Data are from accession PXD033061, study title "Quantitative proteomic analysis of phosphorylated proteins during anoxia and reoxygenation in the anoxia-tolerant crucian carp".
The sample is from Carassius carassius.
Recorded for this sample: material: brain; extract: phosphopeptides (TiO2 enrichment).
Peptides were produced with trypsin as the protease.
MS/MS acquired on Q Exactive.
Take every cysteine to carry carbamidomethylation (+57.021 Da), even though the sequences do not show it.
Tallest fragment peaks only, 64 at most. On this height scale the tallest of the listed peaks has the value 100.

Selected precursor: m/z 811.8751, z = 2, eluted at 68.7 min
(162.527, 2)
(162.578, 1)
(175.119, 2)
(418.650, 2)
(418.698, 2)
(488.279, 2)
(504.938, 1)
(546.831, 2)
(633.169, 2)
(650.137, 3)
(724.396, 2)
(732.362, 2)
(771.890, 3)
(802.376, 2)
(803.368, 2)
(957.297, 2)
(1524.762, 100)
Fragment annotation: 175.119: y1 +R, 488.279: y4 +EAL, 732.362: y6 +ED, 724.396: b6, 803.368: prec-NH3²⁺
Leading candidate: LRLPEDS[Phospho]EDEALR
Match confidence: fairly confident
Chemical formula: C64H108N19O28P
Calculated monoisotopic mass: 1621.7349 Da
Order taken from the database: L1-D6, E8-D9, E10-L12